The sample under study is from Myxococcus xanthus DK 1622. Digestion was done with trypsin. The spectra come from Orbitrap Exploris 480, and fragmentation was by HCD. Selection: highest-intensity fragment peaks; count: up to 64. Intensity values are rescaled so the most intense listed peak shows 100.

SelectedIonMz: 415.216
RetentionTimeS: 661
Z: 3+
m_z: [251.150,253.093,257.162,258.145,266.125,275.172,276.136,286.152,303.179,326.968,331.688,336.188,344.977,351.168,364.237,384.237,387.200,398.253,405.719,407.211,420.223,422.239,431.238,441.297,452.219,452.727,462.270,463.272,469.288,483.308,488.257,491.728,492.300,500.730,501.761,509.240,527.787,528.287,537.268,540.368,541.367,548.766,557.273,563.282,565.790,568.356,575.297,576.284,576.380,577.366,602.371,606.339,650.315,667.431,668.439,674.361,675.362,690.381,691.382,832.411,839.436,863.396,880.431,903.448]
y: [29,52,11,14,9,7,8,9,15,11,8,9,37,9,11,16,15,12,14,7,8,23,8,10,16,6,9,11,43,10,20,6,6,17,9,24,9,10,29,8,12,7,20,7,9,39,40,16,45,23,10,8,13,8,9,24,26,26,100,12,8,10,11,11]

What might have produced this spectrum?
1. LIHQNTDFQK (fairly confident, 90%)

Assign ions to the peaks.
- y2, 275.172
- y3, 422.239
- y4, 537.268
- y7, 880.431
- y8++, 509.240
- y9++, 565.790
- b3, 364.237
- b4, 492.300
- b5, 606.339
- y2-H2O, 257.162
- y2-NH3, 258.145
- y7-NH3, 863.396
- y8-NH3++, 500.730
- y9-NH3++, 557.273
Likely co-fragmented peptide: RLQAVVSGQGAR (3+), giving y3 303.179, b3 398.253, y4 431.238, b4 469.288, y5 488.257, b5 568.356, y6 575.297, b6 667.431, y7 674.361